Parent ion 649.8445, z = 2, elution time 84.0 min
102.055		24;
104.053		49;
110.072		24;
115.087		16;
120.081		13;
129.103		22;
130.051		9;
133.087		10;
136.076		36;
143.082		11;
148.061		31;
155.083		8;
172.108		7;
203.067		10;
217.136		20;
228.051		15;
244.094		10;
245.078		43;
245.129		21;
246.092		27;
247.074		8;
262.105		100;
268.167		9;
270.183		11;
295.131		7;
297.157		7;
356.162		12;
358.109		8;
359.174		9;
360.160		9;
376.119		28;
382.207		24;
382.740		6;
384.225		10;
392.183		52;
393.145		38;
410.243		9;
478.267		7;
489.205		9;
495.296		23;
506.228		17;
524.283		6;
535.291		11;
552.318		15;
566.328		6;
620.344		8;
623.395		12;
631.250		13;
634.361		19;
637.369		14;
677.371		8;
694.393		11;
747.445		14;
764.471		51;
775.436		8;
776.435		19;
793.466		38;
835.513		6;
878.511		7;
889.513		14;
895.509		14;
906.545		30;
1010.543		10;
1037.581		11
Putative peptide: AAPGLNLGVIMNE
Confidence: 0.99
Could also be: n/a
Modifications: none | Chemical formula: C56H95N15O18S | Error: +3.4 ppm | Explained intensity: 57% | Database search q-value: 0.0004 | Protein: Keratin, type I cytoskeletal 20 (KRT20, P35900) | Taxon: Homo sapiens | Precursor neutral mass: 1297.674 Da | Stretches of unproven order: P3-G4
Identified fragments: 148.061 is y1; 262.105 is y2; 393.145 is y3; 506.228 is y4; 143.082 is b2; 297.157 is b4; 410.243 is b5; 524.283 is b6; 637.369 is b7; 694.393 is b8; 793.466 is b9; 906.545 is b10; 1037.581 is b11; 130.051 is y1-H2O; 244.094 is y2-H2O; 245.078 is y2-NH3; 376.119 is y3-NH3; 489.205 is y4-NH3; 620.344 is b7-NH3; 776.435 is b9-NH3; 889.513 is b10-NH3; 115.087 is a2; 155.083 is int(PG); 246.092 is int(MN); 268.167 is int(PGL); 270.183 is int(LGV); 359.174 is int(IMN); 384.225 is int(NLGV); 495.296 is int(PGLNL); 552.318 is int(PGLNLG); 102.055 is imm(E); 104.053 is imm(M)

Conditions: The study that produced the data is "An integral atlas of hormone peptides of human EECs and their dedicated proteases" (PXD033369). The sample derives from Homo sapiens. Sample conditions: genotype: wild type. The samples were not digested with a protease. The instrument in this experiment was Orbitrap Exploris 480.